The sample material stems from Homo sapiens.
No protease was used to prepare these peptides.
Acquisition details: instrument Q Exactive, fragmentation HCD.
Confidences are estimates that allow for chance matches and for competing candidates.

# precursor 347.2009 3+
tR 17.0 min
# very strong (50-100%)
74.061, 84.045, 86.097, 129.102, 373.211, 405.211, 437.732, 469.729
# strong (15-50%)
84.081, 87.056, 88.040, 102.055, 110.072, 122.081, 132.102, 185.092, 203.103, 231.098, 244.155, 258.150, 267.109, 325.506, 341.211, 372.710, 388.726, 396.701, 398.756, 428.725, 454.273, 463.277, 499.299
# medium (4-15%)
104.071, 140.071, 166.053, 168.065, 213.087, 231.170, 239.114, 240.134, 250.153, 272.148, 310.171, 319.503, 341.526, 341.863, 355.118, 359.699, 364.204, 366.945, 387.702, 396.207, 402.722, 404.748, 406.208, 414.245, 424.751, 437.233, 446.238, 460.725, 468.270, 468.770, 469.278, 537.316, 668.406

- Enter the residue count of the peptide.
  9 residues.

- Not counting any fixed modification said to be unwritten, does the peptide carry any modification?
  No modifications to list.

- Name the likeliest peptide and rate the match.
  NEKAKTHVL
Chance of being right: 99%

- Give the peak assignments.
  imm(L/I) (86.097), imm(T) (74.061), imm(E-H2O) (84.045), y8++ (463.277), y1+ (132.102), imm(E) (102.055), imm(K-NH3) (84.081), imm(H) (110.072), a1+ (87.056), y8-H2O++ (454.273), y7++ (398.756), b7-NH3++ (396.701), y4+ (469.278), parent-NH3+++ isotope (341.863), b8-NH3++ (446.238), y2+ (231.170), parent-NH3+++ (341.526), b7-H2O++ (396.207), y6+ (668.406)

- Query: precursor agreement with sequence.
  The error is -1.3 ppm relative to the theoretical m/z of 347.2013.